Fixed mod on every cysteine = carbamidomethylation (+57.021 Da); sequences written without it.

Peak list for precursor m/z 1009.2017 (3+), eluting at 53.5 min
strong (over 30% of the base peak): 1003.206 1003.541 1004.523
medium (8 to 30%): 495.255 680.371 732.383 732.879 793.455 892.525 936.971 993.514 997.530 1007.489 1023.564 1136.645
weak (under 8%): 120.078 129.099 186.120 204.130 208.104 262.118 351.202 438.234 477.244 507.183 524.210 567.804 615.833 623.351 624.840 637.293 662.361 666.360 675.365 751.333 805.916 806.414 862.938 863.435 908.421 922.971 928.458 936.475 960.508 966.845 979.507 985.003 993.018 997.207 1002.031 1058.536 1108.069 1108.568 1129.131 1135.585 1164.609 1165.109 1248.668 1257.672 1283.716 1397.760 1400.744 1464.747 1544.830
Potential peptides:
- QPSNNLDRVKLTDFNFLMVLGKGSFGK (secure, 99%)
Modifications: none
Calculated monoisotopic mass: 3024.5855 Da
Error: -0.7 ppm
Matched intensity: 80%
Bond coverage: 14 of 26
From protein: Protein kinase C alpha type (PRKCA, P17252)
Location: 326-352
Protein's organism: Homo sapiens
Identified fragments: {"y3": 351.202, "y4": 438.234, "y5": 495.255, "y6": 623.351, "y7": 680.371, "y8": 793.455, "y9": 892.525, "y10": 1023.564, "y11": 1136.645, "y12": 1283.716, "y13": 1397.760, "y14": 1544.830, "y20 2+": 1129.131, "y25 2+": 1400.744, "y5-H2O": 477.244, "y7-H2O": 662.361, "b5-NH3": 524.210, "b6-NH3": 637.293, "b7-H2O": 751.333, "b8-NH3": 908.421, "b9-NH3": 1007.489, "b10-NH3": 1135.585, "b10-H2O 2+": 567.804, "b11-NH3": 1248.668, "b11-NH3 2+": 624.840, "b12-NH3 2+": 675.365, "b13-NH3": 1464.747, "b13-H2O 2+": 732.383, "b13-NH3 2+": 732.879, "b14-H2O 2+": 805.916, "b14-NH3 2+": 806.414, "b15-H2O 2+": 862.938, "b15-NH3 2+": 863.435, "b16-H2O 2+": 936.475, "b16-NH3 2+": 936.971, "b17-H2O 2+": 993.018, "b17-NH3 2+": 993.514, "b18-H2O 2+": 1058.536, "b19-H2O 2+": 1108.069, "b19-NH3 2+": 1108.568, "b20-H2O 2+": 1164.609, "b20-NH3 2+": 1165.109, "precursor-H2O 3+": 1003.206, "FN internal": 262.118, "precursor-H2O 3+ isotope": 1003.541}

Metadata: Sampled organism(s): Homo sapiens. The digestion used trypsin. MS/MS fragmentation: HCD.